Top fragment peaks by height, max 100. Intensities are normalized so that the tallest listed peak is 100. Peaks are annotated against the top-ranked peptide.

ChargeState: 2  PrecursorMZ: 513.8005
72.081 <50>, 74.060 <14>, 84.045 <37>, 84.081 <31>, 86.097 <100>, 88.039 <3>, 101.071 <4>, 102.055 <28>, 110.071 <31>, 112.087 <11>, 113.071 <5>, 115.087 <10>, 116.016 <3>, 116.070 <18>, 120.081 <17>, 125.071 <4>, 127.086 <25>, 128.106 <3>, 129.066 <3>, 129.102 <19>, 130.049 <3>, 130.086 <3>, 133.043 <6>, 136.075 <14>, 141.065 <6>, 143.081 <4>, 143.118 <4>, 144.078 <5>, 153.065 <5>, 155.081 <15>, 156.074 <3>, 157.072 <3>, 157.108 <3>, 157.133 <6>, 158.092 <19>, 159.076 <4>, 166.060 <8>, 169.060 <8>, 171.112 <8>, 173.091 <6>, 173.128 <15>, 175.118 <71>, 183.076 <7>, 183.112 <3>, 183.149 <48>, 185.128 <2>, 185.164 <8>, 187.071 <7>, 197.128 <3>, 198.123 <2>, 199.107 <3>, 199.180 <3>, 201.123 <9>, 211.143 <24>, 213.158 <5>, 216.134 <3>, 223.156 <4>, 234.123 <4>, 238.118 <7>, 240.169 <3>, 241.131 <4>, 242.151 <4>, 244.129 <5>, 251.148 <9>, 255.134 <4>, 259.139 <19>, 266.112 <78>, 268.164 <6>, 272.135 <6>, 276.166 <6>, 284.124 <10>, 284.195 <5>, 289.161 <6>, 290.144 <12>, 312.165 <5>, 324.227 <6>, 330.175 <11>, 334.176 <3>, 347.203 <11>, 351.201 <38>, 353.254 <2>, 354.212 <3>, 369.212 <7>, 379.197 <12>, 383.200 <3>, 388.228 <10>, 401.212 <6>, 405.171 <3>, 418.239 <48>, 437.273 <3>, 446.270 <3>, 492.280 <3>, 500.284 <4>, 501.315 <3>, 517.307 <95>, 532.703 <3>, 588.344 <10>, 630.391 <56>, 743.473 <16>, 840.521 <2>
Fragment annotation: immonium V = 72.08; immonium T = 74.06; immonium E-H2O = 84.05; immonium L/I = 86.10; a1 = 102.06; immonium R-NH3 = 112.09; internal AA-CO = 115.09; internal GP-CO = 127.09; internal AA = 143.08; internal VA-CO = 143.12; internal GP = 155.08; y1-H2O = 157.11; y1-NH3 = 158.09; a2 = 159.08; b2-H2O = 169.06; internal VA = 171.11; internal AT = 173.09; y1 = 175.12; internal PL-CO = 183.15; internal LV-CO = 185.16; b2 = 187.07; internal PL = 211.14; internal LV = 213.16; internal VAA = 242.15; internal AAT = 244.13; y2-NH3 = 259.14; b3-H2O = 266.11; internal GPL = 268.16; y2 = 276.17; b3 = 284.12; internal LVA = 284.20; internal PLL = 324.23; y3-NH3 = 330.18; y3 = 347.20; b4-H2O = 379.20; y4-NH3 = 401.21; y4 = 418.24; b5-H2O = 492.28; y5-NH3 = 500.28; y5 = 517.31; y6 = 630.39; y7 = 743.47; y8 = 840.52
ID: EGPLLVAATR
P(correct): 99%
Modified residues: none | Molecular formula: C45H79N13O14 | Theoretical neutral mass: 1025.5869 Da | Precursor mass error: -0.5 ppm | Intensity explained: 69% | Bonds covered: 8 of 9 | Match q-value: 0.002 | Protein: Albumin (ALB, A0A6I9IHM8) | Position in protein: 594-603

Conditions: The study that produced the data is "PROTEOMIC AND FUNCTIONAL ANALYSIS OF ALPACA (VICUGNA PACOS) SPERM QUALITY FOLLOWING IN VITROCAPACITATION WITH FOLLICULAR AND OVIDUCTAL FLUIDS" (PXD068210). The sample originates from Vicugna pacos. Conditions of this sample: material: follicular fluid; time: preovulatory (7-9 mm follicles). Proteins were cut into peptides with trypsin. MS2 spectra: HCD, acquired on Q Exactive.